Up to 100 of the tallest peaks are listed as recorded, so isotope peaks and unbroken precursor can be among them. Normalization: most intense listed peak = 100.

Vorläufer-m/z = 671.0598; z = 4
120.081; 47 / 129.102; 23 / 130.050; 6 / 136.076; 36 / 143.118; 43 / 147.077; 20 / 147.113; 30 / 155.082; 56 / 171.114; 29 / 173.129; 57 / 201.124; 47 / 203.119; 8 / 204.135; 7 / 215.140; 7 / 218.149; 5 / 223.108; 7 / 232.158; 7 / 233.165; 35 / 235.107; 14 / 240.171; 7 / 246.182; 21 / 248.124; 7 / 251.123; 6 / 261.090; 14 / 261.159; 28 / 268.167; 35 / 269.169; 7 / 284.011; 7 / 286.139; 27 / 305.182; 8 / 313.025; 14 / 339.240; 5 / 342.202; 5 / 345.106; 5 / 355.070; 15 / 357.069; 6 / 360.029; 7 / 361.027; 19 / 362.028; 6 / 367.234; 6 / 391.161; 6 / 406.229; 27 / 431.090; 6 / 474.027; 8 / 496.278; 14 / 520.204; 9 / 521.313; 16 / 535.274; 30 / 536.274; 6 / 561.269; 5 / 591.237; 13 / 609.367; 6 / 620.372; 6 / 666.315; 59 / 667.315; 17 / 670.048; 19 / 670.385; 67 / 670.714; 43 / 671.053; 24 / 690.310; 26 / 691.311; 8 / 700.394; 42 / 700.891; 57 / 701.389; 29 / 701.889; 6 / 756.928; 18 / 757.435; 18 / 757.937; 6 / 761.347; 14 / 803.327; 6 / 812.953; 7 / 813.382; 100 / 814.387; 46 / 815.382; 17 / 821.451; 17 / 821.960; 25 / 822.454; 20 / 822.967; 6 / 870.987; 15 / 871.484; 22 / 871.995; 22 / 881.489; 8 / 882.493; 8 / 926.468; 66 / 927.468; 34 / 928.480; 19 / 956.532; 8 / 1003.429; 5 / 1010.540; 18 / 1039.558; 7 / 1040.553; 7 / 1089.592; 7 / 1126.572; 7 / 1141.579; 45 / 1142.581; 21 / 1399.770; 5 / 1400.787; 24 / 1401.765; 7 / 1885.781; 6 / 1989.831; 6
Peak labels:
- y7, 813.382
- y8, 926.468
- y6, 666.315
- y2-NH3, 201.124
- Imm-F, 120.081
- y7 iso1, 814.387
- a2, 143.118
- Imm-Y, 136.076
- y8 iso1, 927.468
- y5, 535.274
- y1, 147.113
- b2, 171.114
- y4, 406.229
- b3, 286.139
- b6, 690.310
- y1-H2O, 129.102
- y6 iso1, 667.315
- b7, 761.347
- internal DFQE, 520.204
- y3, 305.182
- b6 iso1, 691.311
- y9, 1039.558
- y9 iso1, 1040.553
- y10, 1126.572
- internal DFQ, 391.161
- y5 iso1, 536.274
- y2, 218.149
- internal DDN, 345.106
- b5, 561.269
Best candidate: AVDFQEAQSYADDNSLLFMETSAK selected as M+1 (90%)
Molecular formula: C116H174N28O43S; Bonds covered: 15 of 23; Protein: Ras-related protein Rab-5A (RAB5A, P20339); Location: 142-165; Species: Homo sapiens; Measured neutral mass: 2680.210 Da (M+1 peak); Order not shown by the fragments: A1-V2, F4-Q5, Q8-N14

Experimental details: Biological source: Homo sapiens. The proteins underwent trypsin digestion. Dissociation method: HCD.